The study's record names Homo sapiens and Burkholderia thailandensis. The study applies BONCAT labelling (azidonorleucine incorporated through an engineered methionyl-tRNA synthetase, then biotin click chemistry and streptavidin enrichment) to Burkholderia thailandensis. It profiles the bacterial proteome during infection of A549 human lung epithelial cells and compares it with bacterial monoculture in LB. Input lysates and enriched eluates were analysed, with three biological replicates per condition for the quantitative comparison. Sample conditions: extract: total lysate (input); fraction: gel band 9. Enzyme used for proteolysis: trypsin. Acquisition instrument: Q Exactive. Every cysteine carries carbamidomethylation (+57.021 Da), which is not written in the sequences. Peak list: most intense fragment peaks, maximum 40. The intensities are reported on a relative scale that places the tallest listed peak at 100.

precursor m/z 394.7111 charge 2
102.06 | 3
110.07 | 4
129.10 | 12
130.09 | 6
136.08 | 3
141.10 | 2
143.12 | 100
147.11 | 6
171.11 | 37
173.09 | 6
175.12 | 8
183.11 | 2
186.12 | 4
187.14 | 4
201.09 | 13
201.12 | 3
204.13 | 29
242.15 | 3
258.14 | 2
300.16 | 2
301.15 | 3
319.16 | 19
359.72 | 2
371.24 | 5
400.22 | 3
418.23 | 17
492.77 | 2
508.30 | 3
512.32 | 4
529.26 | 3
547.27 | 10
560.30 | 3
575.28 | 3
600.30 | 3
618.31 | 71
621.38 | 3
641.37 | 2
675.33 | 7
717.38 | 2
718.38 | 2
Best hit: AVAEVDGK (almost certain, 99%)
Modifications: none
Elemental formula: C33H57N9O13
Matched intensity: 84%
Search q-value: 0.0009
Species: Burkholderia thailandensis
Neutral mass: 787.408 Da
What each peak is: 102.06 [Imm-E], 129.10 [y1-H2O], 130.09 [y1-NH3], 143.12 [a2], 147.11 [y1], 171.11 [b2], 173.09 [AE-CO internal], 186.12 [y2-H2O], 201.09 [AE internal], 204.13 [y2], 242.15 [b3], 300.16 [VAE internal], 301.15 [y3-H2O], 319.16 [y3], 400.22 [y4-H2O], 418.23 [y4], 529.26 [y5-H2O], 547.27 [y5], 600.30 [y6-H2O], 618.31 [y6], 717.38 [y7]